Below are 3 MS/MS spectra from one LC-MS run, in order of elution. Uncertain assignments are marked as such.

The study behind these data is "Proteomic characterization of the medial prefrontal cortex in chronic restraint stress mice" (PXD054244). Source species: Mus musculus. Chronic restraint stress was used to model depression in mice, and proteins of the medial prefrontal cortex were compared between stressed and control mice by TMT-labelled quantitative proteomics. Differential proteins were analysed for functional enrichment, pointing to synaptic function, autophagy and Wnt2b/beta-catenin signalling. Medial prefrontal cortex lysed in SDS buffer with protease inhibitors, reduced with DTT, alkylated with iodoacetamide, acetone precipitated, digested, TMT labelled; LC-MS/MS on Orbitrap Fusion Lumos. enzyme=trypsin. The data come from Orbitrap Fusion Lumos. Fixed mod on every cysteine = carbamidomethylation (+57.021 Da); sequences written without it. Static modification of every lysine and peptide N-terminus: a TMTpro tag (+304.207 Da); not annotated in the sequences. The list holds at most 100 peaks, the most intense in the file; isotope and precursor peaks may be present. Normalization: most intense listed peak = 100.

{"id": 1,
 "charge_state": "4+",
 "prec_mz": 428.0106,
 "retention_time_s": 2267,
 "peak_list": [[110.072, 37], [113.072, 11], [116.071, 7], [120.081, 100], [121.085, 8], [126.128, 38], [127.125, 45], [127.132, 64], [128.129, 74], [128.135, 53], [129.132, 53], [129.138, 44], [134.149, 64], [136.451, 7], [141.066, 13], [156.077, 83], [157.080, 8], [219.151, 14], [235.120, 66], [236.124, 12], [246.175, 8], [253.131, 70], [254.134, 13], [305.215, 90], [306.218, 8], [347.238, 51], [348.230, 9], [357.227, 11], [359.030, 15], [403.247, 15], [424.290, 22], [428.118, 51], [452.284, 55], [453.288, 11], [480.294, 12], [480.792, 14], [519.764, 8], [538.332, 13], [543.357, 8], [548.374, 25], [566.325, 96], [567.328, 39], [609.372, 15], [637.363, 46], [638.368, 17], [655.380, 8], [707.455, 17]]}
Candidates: no confident match

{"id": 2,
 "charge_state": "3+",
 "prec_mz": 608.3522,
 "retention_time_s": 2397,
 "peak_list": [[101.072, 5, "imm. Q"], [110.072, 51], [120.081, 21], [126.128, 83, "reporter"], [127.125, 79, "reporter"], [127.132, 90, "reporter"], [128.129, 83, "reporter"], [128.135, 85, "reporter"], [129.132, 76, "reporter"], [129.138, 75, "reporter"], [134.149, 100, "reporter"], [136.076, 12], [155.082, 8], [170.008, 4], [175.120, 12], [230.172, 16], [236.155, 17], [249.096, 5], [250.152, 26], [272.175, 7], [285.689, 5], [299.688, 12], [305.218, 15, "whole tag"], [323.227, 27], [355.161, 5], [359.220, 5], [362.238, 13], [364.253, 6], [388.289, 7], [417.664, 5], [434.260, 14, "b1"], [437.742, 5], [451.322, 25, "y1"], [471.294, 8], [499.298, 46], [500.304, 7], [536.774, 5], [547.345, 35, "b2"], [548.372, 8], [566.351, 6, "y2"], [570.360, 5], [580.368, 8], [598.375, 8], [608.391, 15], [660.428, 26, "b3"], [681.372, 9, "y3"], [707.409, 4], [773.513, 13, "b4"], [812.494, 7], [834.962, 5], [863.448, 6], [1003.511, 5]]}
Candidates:
1) ELILPGSQDDK, probability 90%
Modifications: only the fixed ones
Elemental formula: C68[13C]14H137N15[15N]4O26
Mass error: +0.8 ppm
Bonds covered: 7 of 10
Protein: Pannexin-2 (Panx2, Q6IMP4)
Position in protein: 23-33
Order taken from the database: P5-Q8

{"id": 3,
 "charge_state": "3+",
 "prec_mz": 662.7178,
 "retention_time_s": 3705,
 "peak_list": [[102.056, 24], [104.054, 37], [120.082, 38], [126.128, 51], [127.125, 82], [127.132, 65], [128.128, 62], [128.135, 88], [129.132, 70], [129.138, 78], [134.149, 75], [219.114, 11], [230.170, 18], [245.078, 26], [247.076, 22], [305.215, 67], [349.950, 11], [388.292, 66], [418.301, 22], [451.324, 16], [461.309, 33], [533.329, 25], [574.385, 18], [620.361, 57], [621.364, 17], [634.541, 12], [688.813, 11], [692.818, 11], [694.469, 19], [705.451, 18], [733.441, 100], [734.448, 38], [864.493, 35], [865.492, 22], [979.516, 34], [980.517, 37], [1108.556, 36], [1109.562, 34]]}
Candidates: unknown